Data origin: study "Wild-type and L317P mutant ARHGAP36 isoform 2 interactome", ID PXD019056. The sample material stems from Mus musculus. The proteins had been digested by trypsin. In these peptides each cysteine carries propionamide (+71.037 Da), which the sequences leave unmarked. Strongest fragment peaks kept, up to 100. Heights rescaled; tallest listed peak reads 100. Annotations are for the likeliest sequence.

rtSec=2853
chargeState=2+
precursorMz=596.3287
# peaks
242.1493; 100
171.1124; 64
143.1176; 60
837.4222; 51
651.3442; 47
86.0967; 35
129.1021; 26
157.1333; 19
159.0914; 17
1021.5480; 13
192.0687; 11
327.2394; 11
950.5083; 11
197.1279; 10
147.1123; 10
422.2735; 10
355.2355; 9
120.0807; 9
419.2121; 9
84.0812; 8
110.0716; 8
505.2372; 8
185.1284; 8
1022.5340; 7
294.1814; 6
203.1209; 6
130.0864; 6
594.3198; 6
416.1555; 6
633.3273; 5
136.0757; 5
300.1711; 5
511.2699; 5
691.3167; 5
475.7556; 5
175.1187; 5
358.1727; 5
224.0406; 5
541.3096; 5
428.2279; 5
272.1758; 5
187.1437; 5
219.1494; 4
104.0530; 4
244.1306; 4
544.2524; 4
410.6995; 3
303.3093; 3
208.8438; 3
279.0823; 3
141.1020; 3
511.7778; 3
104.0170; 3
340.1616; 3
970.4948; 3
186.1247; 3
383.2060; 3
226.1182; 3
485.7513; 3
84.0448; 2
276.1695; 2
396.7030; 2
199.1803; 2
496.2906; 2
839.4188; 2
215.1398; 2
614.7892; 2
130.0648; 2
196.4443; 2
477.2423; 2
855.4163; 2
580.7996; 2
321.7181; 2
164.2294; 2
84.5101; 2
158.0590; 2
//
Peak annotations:
| m/z | ion |
|---|---|
| 84.0812 | immonium K-NH3 |
| 86.0967 | immonium L/I |
| 120.0807 | immonium F |
| 129.1021 | y1-H2O |
| 130.0864 | y1-NH3 |
| 143.1176 | a2 |
| 147.1123 | y1 |
| 157.1333 | internal IA-CO |
| 159.0914 | immonium W |
| 171.1124 | b2 |
| 185.1284 | internal IA |
| 242.1493 | b3 |
| 244.1306 | internal DK |
| 272.1758 | internal LW-CO |
| 276.1695 | y2-H2O |
| 294.1814 | y2 |
| 300.1711 | internal LW |
| 327.2394 | a4 |
| 355.2355 | b4 |
| 358.1727 | internal GGDK |
| 410.6995 | y7-NH3(2+) |
| 416.1555 | internal WGGD |
| 419.2121 | y7(2+) |
| 422.2735 | y3 |
| 428.2279 | internal ALWG |
| 475.7556 | y8(2+) |
| 511.2699 | y9(2+) |
| 541.3096 | b5 |
| 594.3198 | y5 |
| 633.3273 | y6-H2O |
| 651.3442 | y6 |
| 837.4222 | y7 |
| 950.5083 | y8 |
| 1021.5480 | y9 |
Best match: GIALWGGDKFK (99%)
Chemical formula: C57H86N14O14 | Monoisotopic mass: 1190.6448 Da | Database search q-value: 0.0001 | Source protein: Eukaryotic translation initiation factor 3 subunit B (Eif3b, Q8JZQ9) | Residues: 345-355 | Protein's organism: Mus musculus